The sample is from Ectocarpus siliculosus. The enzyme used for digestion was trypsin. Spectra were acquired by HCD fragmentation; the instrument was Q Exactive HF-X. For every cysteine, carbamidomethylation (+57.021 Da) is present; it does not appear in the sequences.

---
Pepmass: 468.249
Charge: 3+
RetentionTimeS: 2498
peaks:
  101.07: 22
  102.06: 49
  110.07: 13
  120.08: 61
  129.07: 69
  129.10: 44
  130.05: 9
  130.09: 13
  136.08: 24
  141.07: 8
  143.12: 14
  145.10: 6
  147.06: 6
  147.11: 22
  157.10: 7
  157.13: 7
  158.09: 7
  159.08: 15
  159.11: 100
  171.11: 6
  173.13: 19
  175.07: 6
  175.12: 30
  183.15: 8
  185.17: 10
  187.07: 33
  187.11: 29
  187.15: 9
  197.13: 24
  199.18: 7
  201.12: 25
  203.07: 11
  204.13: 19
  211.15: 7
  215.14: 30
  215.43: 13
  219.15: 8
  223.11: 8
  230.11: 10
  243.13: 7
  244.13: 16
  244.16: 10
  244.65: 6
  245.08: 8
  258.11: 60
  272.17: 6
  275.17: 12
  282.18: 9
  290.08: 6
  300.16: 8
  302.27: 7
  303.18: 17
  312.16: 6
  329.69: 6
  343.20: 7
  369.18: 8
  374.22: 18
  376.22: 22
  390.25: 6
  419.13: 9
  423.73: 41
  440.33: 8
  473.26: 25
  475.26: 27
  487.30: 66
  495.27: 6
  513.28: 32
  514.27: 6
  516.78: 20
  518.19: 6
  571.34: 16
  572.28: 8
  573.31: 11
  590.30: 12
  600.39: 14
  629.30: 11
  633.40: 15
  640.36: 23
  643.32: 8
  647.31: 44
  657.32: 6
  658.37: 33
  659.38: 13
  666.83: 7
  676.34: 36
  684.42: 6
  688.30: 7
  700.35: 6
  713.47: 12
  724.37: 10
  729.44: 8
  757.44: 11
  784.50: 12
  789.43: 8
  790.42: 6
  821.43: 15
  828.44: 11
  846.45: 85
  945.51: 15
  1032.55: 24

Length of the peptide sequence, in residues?
14 residues in total.

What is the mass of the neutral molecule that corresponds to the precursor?
Mass (neutral) 1401.725 Da, computed as (m/z − 1.00728) × 3.

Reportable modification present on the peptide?
No reportable modification.

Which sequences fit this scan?
AGEISVGLYHTAGK
Assignment confidence: 99%
Competing matches: none in contention

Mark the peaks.
m/z 101.07: a2
m/z 102.06: imm(E)
m/z 110.07: imm(H)
m/z 129.07: b2
m/z 129.10: y1-H2O
m/z 130.09: y1-NH3
m/z 136.08: imm(Y)
m/z 147.11: y1
m/z 187.11: y2-NH3
m/z 204.13: y2
m/z 230.11: a3
m/z 244.13: internal SVG
m/z 258.11: b3
m/z 275.17: y3
m/z 300.16: internal GEI
m/z 376.22: y4
m/z 423.73: y8++
m/z 473.26: y9++
m/z 495.27: y5-H2O
m/z 513.28: y5
m/z 516.78: y10++
m/z 676.34: y6
m/z 789.43: y7
m/z 828.44: y8-H2O
m/z 846.45: y8
m/z 945.51: y9
m/z 1032.55: y10
Further peaks fit a co-eluting peptide: GRPIFSVGDTAAGR (3+, m/z 468.58): y1 175.12, y3 303.18, y4 374.22, y5 475.26, b5 571.34, y7 647.31, b6 658.37, b7 757.44